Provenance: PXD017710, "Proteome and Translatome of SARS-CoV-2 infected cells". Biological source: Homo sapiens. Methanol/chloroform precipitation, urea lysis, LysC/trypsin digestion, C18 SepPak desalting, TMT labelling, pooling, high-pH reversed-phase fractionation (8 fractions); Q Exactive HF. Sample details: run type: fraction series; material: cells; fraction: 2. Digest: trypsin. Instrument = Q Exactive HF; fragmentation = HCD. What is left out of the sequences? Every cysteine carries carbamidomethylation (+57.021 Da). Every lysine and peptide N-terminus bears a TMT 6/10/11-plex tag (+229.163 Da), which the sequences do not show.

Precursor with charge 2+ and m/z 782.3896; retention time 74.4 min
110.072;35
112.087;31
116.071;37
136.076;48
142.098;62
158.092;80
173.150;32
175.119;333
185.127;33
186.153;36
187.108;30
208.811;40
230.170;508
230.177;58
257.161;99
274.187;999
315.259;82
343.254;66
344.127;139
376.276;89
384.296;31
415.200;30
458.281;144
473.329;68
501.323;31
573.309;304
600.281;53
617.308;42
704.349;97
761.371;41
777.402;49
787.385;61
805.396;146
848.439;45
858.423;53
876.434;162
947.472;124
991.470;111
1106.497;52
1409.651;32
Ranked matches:
1. IDDMTAAPMDVR	99%
Modifications: only the fixed ones; Calculated mass: 1562.7636 Da; Matched intensity: 84%; Bond coverage: 9 of 11; Protein: Replication protein A 32 kDa subunit (RPA2, P15927); Neutral mass: 1562.765 Da; Residues whose order the peaks leave open: P8-D10
Ion assignments: y2 274.187 | whole tag 230.170 | y1 175.119 | b3 573.309 | b6 876.434 | b5 805.396 | b2 458.281 | int(PMD) 344.127 | b7 947.472 | y9 991.470 | y2-NH3 257.161 | b4 704.349 | a1 315.259 | y1-NH3 158.092 | b1 343.254 | b5-H2O 787.385 | b6-H2O 858.423 | y5-NH3 600.281 | y10 1106.497 | a5 777.402 | a6 848.439 | y5 617.308 | R-NH3 immonium 112.087